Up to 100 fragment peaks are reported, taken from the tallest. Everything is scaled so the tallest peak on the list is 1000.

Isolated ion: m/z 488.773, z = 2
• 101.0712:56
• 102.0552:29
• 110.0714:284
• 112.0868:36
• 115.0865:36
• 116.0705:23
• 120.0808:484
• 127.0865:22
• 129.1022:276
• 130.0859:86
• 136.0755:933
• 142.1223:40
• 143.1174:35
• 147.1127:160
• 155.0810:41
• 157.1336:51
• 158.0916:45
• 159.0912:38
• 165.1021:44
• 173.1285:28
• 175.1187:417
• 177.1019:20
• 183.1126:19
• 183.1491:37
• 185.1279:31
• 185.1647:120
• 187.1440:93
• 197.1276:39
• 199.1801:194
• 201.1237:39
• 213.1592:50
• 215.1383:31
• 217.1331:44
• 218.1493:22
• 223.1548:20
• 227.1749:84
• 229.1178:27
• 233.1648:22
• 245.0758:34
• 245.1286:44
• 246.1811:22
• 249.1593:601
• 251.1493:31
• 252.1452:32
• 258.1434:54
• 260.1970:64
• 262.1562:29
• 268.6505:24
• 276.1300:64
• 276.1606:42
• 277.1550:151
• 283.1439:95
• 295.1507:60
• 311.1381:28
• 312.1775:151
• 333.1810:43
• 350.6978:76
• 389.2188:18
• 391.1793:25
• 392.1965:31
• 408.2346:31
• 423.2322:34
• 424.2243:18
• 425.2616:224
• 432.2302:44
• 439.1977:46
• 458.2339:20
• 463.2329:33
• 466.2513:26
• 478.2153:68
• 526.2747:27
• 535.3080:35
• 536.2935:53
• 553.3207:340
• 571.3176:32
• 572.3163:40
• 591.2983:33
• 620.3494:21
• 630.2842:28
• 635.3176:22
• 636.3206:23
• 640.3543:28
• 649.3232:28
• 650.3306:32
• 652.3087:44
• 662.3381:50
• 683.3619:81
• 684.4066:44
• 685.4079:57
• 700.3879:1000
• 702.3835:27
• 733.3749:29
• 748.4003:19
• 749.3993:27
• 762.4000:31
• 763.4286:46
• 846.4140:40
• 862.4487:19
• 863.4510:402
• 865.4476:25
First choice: YIFQLHR - possible, 50%; IYFQLHR - possible, 45%
Precursor neutral mass: 975.531 Da
Identified fragments (best match):
700.3879 → y(5)
136.0755 → Imm-Y
249.1593 → a(2)
120.0808 → Imm-F
175.1187 → y(1)
553.3207 → y(4)
110.0714 → Imm-H
425.2616 → y(3)
277.1550 → b(2)
312.1775 → y(2)
683.3619 → y(5)-NH3
350.6978 → y(5)++
295.1507 → y(2)-NH3
101.0712 → Imm-Q
536.2935 → y(4)-NH3
158.0916 → y(1)-NH3
112.0868 → Imm-R-NH3
535.3080 → y(4)-H2O
408.2346 → y(3)-NH3
251.1493 → int. LH
526.2747 → int. FQLH
268.6505 → y(4)-NH3++
223.1548 → int. LH-CO
424.2243 → b(3)
389.2188 → int. IFQ

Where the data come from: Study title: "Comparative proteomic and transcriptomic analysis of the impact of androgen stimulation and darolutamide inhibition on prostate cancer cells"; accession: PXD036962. Sample origin: Homo sapiens. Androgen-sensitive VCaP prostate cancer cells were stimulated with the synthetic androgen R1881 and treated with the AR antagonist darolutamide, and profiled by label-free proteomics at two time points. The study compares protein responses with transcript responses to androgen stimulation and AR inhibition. Conditions of this sample: strain: VCaP; material: prostate cancer cell line. The proteins were cleaved with trypsin. MS2 spectra: HCD, acquired on Q Exactive Plus.